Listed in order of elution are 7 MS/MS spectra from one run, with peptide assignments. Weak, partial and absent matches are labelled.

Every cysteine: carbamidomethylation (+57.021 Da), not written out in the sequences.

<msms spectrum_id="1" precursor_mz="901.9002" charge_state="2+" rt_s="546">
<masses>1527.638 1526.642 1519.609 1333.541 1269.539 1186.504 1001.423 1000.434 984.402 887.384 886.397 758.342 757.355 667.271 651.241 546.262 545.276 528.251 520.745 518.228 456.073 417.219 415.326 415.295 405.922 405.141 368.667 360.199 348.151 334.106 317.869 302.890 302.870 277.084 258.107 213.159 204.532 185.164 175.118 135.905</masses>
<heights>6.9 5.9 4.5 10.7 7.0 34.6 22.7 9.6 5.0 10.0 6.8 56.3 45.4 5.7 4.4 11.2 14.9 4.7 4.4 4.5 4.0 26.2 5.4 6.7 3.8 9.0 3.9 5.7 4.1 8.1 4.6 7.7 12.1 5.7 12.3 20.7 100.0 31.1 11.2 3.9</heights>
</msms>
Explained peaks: y1 +R = 175.118 | y3 +GQ = 360.199 | y4 +G = 417.219 | y5 +Q = 545.276 | y7 +PD = 757.355 | y8 +E = 886.397 | y9 +N[Deamidated] = 1001.423 | y11 +GQ = 1186.504 | y12 +M[Oxidation] = 1333.541 | y12^2 = 667.271 | y14 +GE = 1519.609 | b2 +LV = 213.159 | y5-NH3 = 528.251 | y9-NH3 = 984.402 | y12-CH4SO = 1269.539 | y15-CH4SO = 1526.642 | a2 = 185.164 | internal-AGE = 258.107 | internal-EM[Oxidation] = 277.084 | internal-GEM[Oxidation] = 334.106 | internal-AGEM[Oxidation] = 405.141 | y15-CH4SO M+1 = 1527.638
Match: LVAGEM[Oxidation]GQN[Deamidated]EPDQGGQR (low) / LVAGEM[Oxidation]GQNEPDQ[Deamidated]GGQR (very low)
Localization is not certain.

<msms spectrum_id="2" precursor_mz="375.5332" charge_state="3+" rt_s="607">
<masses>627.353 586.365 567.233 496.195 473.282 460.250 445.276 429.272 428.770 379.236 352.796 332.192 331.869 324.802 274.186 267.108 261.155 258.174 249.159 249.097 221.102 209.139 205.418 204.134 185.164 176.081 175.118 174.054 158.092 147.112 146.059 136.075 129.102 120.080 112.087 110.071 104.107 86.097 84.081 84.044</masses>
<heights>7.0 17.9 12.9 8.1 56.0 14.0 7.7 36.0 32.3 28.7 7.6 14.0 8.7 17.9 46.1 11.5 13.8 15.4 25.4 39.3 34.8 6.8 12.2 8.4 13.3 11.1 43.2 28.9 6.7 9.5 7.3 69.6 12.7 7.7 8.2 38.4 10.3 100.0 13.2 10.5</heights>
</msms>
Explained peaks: y1 +K = 147.112 | y2 +G = 204.134 | y3 +G = 261.155 | y4 +A = 332.192 | y5 +I = 445.276 | b5 = 496.195 | b6 +A = 567.233 | y1-H2O = 129.102 | imm(K-NH3) = 84.081 | imm(L/I) = 86.097 | imm(H) = 110.071
Match: [Acetyl]-MGHAGAIIAGGK (low)

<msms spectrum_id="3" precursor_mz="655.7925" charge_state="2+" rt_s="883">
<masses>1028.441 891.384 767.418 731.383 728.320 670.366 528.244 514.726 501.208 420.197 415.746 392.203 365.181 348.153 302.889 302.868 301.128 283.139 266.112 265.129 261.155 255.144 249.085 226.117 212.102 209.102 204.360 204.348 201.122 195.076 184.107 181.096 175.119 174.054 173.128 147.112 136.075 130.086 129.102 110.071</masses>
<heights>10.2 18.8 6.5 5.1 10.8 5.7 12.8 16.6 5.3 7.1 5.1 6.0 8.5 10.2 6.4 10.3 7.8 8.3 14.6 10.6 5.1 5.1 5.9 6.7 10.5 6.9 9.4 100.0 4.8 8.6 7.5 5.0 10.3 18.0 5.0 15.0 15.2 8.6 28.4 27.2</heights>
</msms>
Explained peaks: y1 +K = 147.112 | y2 +W[Dioxidation] = 365.181 | y3 +Y = 528.244 | y5 +AE = 728.320 | y6 +Y = 891.384 | y7 +H = 1028.441 | y7^2 = 514.726 | b2 +NP = 212.102 | b3 +A = 283.139 | b4 +H = 420.197 | y1-H2O = 129.102 | y1-NH3 = 130.086 | y2-NH3 = 348.153 | b2-NH3 = 195.076 | b3-H2O = 265.129 | b3-NH3 = 266.112 | a2 = 184.107 | a3 = 255.144 | a4 = 392.203 | internal-AH = 209.102 | internal-HY = 301.128 | internal-HYAE = 501.208 | imm(H) = 110.071 | imm(Y) = 136.075
Match: NPAHYAEYW[Dioxidation]K (fairly high)
Formula: C61H79N15O18 | Mass error: -1.8 ppm | Explained intensity: 57% | Bonds covered: 7 of 9

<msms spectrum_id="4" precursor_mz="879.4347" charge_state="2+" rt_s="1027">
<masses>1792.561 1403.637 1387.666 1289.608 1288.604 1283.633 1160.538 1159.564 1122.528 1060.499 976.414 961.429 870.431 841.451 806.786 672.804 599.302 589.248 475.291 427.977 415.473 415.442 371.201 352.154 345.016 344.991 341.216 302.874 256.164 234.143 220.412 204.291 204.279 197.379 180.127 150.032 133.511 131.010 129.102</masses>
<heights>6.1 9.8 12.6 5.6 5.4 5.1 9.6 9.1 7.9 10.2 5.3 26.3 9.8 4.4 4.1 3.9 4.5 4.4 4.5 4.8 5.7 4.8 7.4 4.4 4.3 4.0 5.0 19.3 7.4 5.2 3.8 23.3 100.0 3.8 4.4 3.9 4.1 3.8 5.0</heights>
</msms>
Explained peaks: y2 +SK = 234.143 | y3 +H = 371.201 | y8 = 961.429 | y9 +V = 1060.499 | y10 +V = 1159.564 | y12 +DE = 1403.637 | b3 +VGV = 256.164 | b6 +VDE = 599.302 | b11 = 1160.538 | b12 +Q = 1288.604 | b13 +V = 1387.666 | a2 = 129.102 | p-H2O^2 = 870.431 | b12 M+1 = 1289.608
Match: VGVVDEVVPEDQVHSK with a sodium ion in place of a proton (+21.982 Da) (unlocalised) (fairly high)

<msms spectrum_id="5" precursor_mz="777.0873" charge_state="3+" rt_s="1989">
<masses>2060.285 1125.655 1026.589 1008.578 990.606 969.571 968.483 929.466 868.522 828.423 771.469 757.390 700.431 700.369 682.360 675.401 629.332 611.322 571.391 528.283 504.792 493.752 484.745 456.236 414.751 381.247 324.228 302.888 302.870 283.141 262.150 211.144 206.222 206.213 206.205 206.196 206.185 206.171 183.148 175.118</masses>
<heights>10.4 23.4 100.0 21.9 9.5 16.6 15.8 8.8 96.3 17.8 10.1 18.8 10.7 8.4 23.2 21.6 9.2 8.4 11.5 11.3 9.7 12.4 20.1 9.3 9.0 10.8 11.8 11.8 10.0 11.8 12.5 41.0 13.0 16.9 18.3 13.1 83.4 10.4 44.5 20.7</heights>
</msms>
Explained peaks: y1 +R = 175.118 | y5 = 571.391 | y6 +E = 700.431 | y7 +A = 771.469 | y8 +P = 868.522 | y9 +T = 969.571 | y10 +G = 1026.589 | y11 +V = 1125.655 | b2 +[Delta:H(2)C(2)]-AL = 211.144 | b3 +I = 324.228 | b4 +G = 381.247 | b5 +M[Oxidation] = 528.283 | b6 +T = 629.332 | b7 +A = 700.369 | b8 +G = 757.390 | b9 +A = 828.423 | b10 +T = 929.466 | y10-H2O = 1008.578 | y10-H2O^2 = 504.792 | b6-H2O = 611.322 | b7-H2O = 682.360 | b11-H2O = 968.483 | a2 = 183.148
Match: [Delta:H(2)C(2)]-ALIGM[Oxidation]TAGATGAFVGTPAEVALIR (fairly high)
Mass error: -4.8 ppm | Explained intensity: 65% | Bonds covered: 17 of 23

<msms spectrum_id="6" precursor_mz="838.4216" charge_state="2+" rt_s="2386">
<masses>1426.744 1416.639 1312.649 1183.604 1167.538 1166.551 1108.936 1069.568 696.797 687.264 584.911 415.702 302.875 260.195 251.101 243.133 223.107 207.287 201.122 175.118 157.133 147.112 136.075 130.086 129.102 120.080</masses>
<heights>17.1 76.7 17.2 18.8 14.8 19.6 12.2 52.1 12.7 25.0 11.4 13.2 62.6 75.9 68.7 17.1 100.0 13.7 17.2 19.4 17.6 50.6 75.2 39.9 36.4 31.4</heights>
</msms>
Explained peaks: y1 +K = 147.112 | y2 +L = 260.195 | y9 = 1069.568 | y10 +N = 1183.604 | y11 +E = 1312.649 | b2 +SY = 251.101 | b10 = 1166.551 | b12 +LD[Cation:Na] = 1416.639 | y1-H2O = 129.102 | y1-NH3 = 130.086 | a2 = 223.107 | internal-LE = 243.133 | imm(F) = 120.080 | imm(Y) = 136.075
Match: SYLENPAFMLLDLK with a sodium ion in place of a proton (+21.982 Da); the site is not settled (fairly high)

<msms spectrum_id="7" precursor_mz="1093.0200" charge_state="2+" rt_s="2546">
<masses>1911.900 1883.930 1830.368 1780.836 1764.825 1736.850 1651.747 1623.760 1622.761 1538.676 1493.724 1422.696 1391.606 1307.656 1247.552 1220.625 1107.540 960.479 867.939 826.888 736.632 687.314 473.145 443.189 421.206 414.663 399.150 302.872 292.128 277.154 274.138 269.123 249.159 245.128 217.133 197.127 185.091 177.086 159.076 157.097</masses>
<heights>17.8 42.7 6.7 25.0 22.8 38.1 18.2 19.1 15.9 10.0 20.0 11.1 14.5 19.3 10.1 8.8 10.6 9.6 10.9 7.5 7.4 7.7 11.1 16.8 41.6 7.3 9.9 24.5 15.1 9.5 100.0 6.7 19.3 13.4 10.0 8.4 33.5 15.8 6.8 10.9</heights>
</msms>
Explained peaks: no ion series assigned
Match: unassigned

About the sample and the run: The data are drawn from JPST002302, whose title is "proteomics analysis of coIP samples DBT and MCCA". The sample material stems from Mus musculus. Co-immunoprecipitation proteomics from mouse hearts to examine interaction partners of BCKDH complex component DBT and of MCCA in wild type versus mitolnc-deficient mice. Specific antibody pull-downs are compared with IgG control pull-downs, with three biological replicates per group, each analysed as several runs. Experimental condition: treatment: anti-DBT antibody pull-down. Proteins were cut into peptides with trypsin. Instrument used: Q Exactive. Fragmentation used: HCD.